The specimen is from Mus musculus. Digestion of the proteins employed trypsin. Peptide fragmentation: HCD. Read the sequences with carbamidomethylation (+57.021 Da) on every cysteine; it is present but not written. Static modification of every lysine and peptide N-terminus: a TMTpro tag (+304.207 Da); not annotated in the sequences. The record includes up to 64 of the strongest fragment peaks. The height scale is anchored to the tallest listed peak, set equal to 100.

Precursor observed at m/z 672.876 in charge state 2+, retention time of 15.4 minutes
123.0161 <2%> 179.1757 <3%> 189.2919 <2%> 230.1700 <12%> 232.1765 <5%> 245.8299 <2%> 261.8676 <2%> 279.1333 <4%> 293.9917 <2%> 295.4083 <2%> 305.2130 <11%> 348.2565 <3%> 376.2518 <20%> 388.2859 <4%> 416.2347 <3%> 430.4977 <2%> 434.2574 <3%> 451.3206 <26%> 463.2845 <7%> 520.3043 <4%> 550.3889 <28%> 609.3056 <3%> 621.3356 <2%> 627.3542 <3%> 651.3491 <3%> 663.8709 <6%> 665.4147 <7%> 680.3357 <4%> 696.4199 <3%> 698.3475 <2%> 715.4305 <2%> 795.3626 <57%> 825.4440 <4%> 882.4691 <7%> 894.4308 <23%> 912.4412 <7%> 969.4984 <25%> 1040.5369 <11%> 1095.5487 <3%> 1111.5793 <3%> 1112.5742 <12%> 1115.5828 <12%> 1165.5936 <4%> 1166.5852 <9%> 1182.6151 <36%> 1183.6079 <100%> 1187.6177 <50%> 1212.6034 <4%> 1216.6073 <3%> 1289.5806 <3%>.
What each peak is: 305.2130 -> cleaved tag, 348.2565 -> a1, 376.2518 -> b1, 451.3206 -> y1, 463.2845 -> b2, 520.3043 -> b3, 550.3889 -> y2, 663.8709 -> p-H2O^2+, 665.4147 -> y3, 680.3357 -> b4, 795.3626 -> b5, 825.4440 -> y4, 882.4691 -> y5, 894.4308 -> b6, 969.4984 -> y6
ID: ASGCDVK (99%)
Calculated monoisotopic mass: 1343.7364 Da | Cleavages seen: 6 of 6 | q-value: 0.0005 | Observed mass: 1343.737 Da